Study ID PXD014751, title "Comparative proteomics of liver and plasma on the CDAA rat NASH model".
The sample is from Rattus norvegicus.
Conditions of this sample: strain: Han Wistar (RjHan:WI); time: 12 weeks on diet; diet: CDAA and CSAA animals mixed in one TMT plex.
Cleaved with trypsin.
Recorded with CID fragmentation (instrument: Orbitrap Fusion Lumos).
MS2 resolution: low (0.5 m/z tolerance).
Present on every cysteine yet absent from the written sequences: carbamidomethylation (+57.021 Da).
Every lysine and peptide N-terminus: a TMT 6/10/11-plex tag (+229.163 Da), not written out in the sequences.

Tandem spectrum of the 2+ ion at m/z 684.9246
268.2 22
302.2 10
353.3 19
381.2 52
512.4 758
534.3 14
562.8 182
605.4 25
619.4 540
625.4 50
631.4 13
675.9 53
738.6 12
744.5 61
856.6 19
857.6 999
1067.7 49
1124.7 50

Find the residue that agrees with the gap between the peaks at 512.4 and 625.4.
The spacing of 113.0 matches leucine or isoleucine (L/I), whose residue mass is 113.1.

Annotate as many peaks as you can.
302.2,y3 +GLL
512.4,y5 +PI
625.4,y6 +I
738.6,y7 +I
631.4,b4
744.5,b5 +I
857.6,b6 +I
1067.7,b8 +PI
1124.7,b9 +G
562.8,b9++
675.9,parent-H2O++

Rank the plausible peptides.
SAGWIIPIGLL
Confidence: 0.99

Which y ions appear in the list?
y3, y5, y6 and y7.

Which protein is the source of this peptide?
Serotransferrin (Tf, P12346), residues 144 to 154 (other genes whose proteins hold it: 1).